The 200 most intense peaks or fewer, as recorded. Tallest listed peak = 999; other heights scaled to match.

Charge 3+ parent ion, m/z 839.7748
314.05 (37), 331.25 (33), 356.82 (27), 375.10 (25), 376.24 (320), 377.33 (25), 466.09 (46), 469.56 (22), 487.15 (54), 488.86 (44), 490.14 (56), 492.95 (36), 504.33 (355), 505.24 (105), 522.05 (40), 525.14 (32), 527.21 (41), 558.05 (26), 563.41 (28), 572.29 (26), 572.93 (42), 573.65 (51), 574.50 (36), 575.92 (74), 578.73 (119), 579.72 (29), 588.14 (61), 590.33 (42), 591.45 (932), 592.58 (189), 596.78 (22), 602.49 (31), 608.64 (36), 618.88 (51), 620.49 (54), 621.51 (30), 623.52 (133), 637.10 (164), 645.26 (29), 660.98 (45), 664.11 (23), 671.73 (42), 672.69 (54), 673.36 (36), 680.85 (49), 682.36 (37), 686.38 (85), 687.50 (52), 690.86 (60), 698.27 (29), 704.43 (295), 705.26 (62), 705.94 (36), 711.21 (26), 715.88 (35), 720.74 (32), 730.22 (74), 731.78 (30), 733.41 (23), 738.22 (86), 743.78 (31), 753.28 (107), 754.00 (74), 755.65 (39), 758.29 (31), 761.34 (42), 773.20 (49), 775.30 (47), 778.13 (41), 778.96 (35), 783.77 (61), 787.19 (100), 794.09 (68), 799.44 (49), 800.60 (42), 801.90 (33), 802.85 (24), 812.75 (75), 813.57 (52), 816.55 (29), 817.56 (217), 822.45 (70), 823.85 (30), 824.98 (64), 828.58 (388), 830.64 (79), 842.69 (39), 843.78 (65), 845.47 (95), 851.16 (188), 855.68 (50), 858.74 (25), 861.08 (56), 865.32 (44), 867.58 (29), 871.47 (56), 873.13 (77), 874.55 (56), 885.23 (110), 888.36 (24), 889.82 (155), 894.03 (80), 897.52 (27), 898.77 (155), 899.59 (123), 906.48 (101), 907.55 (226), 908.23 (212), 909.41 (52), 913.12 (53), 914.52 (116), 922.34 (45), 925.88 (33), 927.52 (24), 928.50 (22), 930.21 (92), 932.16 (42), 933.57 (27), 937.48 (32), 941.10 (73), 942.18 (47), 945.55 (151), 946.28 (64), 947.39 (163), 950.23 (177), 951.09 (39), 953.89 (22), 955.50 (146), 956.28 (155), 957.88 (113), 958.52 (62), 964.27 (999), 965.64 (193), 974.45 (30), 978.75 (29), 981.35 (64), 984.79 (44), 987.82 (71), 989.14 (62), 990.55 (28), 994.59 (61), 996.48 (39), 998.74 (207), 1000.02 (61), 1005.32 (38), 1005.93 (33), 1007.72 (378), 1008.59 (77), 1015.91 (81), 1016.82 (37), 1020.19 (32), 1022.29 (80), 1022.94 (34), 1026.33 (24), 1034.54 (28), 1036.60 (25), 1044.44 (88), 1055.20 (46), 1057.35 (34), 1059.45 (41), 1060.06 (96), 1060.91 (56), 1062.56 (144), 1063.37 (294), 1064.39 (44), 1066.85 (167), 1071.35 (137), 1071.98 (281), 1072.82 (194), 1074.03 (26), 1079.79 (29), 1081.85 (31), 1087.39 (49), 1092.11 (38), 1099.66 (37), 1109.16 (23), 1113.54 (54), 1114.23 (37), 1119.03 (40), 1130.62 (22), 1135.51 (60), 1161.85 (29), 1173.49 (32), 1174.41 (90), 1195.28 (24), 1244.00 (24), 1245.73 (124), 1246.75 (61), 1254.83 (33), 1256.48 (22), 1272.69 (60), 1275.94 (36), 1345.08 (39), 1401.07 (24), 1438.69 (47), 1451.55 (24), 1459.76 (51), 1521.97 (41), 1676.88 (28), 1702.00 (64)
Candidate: NQHFDGFVVEVWNQLLSQK(+229.16)
Reliability: 99%
PTMs: a TMT 6/10/11-plex tag on K19
Chemical formula: C113[13C]4H174N29[15N]O32
Monoisotopic mass: 2516.3015 Da
Precursor error: +0.4 ppm
Cleavages seen: 10 of 18
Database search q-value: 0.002
Source protein: Chitinase domain-containing protein 1 (CHID1, Q9BWS9)
Residues: 183-201
Species: Homo sapiens
Neutral mass: 2516.303 Da
Residues whose order the peaks leave open: N1-F4, D5-V9, W12-N13
Interpreted peaks: y1 at 376.24; y1 13C at 377.33; y2 at 504.33; y2 13C at 505.24; b4 at 527.21; b10-NH3^2 or b10-H2O^2 at 578.73; y3 at 591.45; y3 13C at 592.58; y8^2 at 623.52; b11^2 at 637.10; y4-H2O at 686.38; y4 at 704.43; y4 13C at 705.26; y11^2 or b13^2 at 787.19; y5 at 817.56; b14^2 at 851.16; b15^2 at 907.55; y6 at 945.55; b16^2 at 964.27; b17^2 at 1007.72; b9 at 1044.44; b18-H2O^2 at 1062.56; b18^2 at 1071.98; b10 at 1173.49; y8 at 1245.73; y8 13C at 1246.75; b11 at 1272.69

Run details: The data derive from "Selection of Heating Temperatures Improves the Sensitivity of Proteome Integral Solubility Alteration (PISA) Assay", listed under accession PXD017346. Species sampled: Homo sapiens. Sample conditions: material: cell line lysate. Enzyme: trypsin. Spectra were recorded on Orbitrap Fusion using CID fragmentation. Fragment masses are of low resolution, good to about 0.5 m/z.